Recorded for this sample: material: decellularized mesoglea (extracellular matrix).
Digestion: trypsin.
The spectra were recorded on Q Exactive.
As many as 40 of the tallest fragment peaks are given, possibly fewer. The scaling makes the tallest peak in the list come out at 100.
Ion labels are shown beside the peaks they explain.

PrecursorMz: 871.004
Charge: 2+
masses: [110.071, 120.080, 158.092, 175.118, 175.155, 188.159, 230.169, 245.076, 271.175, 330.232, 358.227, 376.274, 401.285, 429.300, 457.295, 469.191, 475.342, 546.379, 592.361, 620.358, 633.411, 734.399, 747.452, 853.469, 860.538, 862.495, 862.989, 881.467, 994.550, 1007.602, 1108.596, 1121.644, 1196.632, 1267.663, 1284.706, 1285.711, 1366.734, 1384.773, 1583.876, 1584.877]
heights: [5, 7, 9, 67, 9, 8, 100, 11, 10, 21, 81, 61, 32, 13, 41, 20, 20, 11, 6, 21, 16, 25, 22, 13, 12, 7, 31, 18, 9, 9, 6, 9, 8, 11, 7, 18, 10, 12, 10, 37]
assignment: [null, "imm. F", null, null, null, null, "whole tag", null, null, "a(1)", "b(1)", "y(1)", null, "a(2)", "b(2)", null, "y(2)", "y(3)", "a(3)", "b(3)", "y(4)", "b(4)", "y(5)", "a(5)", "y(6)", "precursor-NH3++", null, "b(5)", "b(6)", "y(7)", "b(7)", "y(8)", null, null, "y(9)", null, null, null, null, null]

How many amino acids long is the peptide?
Its length is 11 residues.

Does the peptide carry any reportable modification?
Yes. Present: a TMT 6/10/11-plex tag on the N-terminus and a TMT 6/10/11-plex tag on K11.

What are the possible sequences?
{"[TMT6plex]-QVYNFLNSAVK[TMT6plex]": "99%"}

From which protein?
MACPF domain-containing protein (NEMVEDRAFT_v1g166322, A7S4G2), residues 82 to 92.

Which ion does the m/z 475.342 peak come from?
mz=475.342; ion=y(2); description=the last 2 residues (VK), charge 1+

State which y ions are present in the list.
y1, y2, y3, y4, y5, y6, y7, y8 and y9.

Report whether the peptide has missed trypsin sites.
Count: 0.